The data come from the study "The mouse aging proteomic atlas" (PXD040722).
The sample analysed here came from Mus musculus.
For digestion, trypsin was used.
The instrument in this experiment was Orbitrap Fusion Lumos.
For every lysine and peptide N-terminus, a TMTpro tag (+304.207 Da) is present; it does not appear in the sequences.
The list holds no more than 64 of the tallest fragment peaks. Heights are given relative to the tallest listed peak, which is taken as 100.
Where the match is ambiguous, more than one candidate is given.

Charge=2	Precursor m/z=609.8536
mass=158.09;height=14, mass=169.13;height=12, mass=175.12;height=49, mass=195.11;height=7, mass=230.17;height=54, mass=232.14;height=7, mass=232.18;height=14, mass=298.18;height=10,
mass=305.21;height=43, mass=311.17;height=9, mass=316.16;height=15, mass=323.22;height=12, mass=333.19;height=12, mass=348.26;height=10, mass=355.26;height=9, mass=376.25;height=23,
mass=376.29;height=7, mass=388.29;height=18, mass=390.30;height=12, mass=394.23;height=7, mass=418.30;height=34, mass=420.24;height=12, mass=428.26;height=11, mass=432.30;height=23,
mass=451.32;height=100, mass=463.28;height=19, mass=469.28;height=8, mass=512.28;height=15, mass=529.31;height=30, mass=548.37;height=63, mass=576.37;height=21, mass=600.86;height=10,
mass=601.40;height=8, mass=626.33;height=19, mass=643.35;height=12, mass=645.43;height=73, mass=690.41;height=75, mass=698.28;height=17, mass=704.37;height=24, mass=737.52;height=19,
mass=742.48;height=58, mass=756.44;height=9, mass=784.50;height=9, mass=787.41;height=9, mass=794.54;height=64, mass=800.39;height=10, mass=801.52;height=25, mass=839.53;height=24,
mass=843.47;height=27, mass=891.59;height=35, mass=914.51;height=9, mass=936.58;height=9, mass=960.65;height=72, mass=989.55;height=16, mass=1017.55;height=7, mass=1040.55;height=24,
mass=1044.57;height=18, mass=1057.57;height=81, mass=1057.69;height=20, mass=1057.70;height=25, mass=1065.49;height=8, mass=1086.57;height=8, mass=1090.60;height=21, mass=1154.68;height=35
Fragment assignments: 175.12 is y_1 +R, 232.14 is y_2 +G, 333.19 is y_3 +T, 529.31 is y_5 +PV, 643.35 is y_6 +N, 756.44 is y_7 +I, 843.47 is y_8 +S, 376.25 is b_1 +A, 463.28 is b_2 +S, 576.37 is b_3 +I, 690.41 is b_4 +N, 158.09 is y_1-NH3, 316.16 is y_3-NH3, 512.28 is y_5-NH3, 626.33 is y_6-NH3, 348.26 is a_1, 548.37 is a_3, 600.86 is parent-H2O++, 298.18 is internal PVT, 311.17 is internal NPV, 305.21 is whole tag
Leading candidate: ASINPVTGR
Posterior probability: 90%
Close rivals: none
Error: -10.4 ppm
Explained intensity: 32%
Taxon: Mus musculus
Residues the ladder does not order: P5-V6